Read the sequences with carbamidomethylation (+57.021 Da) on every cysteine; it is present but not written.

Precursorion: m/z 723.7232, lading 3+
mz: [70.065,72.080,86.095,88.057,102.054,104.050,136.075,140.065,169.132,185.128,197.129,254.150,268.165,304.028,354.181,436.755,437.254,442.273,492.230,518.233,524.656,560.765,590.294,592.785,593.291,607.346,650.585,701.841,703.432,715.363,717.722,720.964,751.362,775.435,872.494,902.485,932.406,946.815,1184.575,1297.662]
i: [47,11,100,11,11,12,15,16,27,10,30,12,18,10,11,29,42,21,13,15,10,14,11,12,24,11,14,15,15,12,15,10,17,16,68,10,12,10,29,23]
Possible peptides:
  ALDRLEDLEEIPVAYGLPR (probable)
Calculated mass: 2168.1477 Da; Matched intensity: 60%; Bond coverage: 5 of 18; Taxon: Haloferax mediterranei; Residues whose order the peaks leave open: A1-L2, D3-E10, V13-Y15, G16-R19
Ion assignments:
442.273 → y(4)
775.435 → y(7)
872.494 → y(8)
436.755 → y(8)(2+)
185.128 → b(2)
1184.575 → b(10)
592.785 → b(10)(2+)
1297.662 → b(11)
717.722 → p-18(3+)
169.132 → int. PV-28
197.129 → int. PV
268.165 → int. PVA
70.065 → imm P
72.080 → imm V
86.095 → imm L/I
102.054 → imm E
136.075 → imm Y

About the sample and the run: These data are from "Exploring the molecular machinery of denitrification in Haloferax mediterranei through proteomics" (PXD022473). Biological source: Haloferax mediterranei ATCC 33500. Sample details: strain: R-4 (ATCC 33500); material: membrane fraction (detergent micelles); genotype: wild type; treatment: anaerobic with 50 mM nitrate (denitrifying); time: 6 days anaerobic incubation; medium: 20% salt water with 0.5% yeast extract; extract: Triton X-100 solubilised membrane proteins; method: reversed-phase peptide LC, positive ESI QTOF, Auto MS/MS. Protein cleavage by trypsin. Fragmentation method: CID.